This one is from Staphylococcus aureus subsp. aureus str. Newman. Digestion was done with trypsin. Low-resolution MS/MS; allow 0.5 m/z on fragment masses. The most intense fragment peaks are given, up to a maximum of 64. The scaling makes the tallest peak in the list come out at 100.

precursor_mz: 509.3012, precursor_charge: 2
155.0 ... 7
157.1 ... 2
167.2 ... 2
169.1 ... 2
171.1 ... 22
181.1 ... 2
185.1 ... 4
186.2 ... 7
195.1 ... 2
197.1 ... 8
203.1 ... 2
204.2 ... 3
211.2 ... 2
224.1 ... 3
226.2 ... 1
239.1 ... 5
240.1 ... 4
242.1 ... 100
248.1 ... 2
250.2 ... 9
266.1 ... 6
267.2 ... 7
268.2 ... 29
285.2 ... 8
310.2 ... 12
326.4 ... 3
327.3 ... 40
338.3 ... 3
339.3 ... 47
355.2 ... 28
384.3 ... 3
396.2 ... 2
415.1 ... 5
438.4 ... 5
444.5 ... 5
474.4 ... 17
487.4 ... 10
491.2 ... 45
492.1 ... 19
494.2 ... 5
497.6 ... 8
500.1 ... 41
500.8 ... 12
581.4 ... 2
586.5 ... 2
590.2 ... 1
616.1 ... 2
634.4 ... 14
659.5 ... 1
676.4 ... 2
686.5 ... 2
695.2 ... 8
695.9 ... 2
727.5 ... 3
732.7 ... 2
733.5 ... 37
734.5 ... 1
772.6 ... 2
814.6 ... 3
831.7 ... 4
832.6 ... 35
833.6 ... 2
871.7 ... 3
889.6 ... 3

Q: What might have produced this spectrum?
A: GKVVETGTVK
P(correct): 95%

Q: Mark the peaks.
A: b(2)-NH3 (169.1), b(2) (186.2), b(3)-H2O (267.2), b(3)-NH3 (268.2), b(3) (285.2), b(4) (384.3), y(5)-H2O (487.4), precursor-H2O++ (500.1), y(6) (634.4), y(7) (733.5), y(7) isotope (734.5), y(8)-H2O (814.6), y(8) (832.6), y(8) isotope (833.6), b(9) (871.7)

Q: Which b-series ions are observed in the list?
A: b2, b3, b4 and b9.

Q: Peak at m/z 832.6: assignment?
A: Assignment for m/z 832.6: y(8), i.e. the last 8 residues (VVETGTVK), charge 1+.